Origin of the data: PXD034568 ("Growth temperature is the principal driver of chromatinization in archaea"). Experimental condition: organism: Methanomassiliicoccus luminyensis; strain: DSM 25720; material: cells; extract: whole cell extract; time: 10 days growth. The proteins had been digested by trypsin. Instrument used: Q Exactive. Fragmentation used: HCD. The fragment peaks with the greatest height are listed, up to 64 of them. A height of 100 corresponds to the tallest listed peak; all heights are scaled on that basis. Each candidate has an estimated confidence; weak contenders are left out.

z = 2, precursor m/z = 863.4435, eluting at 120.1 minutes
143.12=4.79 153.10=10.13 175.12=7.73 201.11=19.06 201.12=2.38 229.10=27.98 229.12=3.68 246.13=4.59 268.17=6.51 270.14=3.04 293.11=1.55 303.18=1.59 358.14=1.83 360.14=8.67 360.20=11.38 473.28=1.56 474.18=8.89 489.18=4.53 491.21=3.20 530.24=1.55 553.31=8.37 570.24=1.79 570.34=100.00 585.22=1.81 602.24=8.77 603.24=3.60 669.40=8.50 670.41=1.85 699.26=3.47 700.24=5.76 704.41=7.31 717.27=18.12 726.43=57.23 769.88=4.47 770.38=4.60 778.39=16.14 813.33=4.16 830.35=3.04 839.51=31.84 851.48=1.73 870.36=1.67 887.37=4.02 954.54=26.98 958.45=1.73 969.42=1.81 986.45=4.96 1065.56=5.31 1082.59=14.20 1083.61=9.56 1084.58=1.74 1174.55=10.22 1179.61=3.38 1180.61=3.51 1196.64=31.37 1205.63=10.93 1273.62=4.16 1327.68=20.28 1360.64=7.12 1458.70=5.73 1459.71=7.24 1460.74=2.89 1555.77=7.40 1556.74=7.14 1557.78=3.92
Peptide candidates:
1) GIPMMNQDIGVPLGQR, very strong, 99%
Elemental formula: C73H124N22O22S2 | Theoretical neutral mass: 1724.8702 Da | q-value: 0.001 | Measured neutral mass: 1724.872 Da | Residues whose order the peaks leave open: G1-I2
Ions assigned:
570.34 → y5
726.43 → y7
839.51 → y8
1196.64 → y11
229.10 → int(PM)
954.54 → y9
1327.68 → y12
201.11 → int(PM-CO)
717.27 → int(PMMNQD)
778.39 → y14++
1082.59 → y10
360.20 → y3
153.10 → b2-H2O
474.18 → int(PMMN)
602.24 → int(PMMNQ)
360.14 → int(PMM)
669.40 → y6
553.31 → y5-NH3
175.12 → y1
1555.77 → y14
268.17 → b3
143.12 → a2
770.38 → y14-NH3++ M+1
489.18 → int(MNQD)
769.88 → y14-NH3++
887.37 → b8
229.12 → int(DI)
1180.61 → y11-NH3 M+1
1179.61 → y11-NH3
201.12 → int(DI-CO)
358.14 → int(NQD)
303.18 → y2
473.28 → y4
530.24 → b5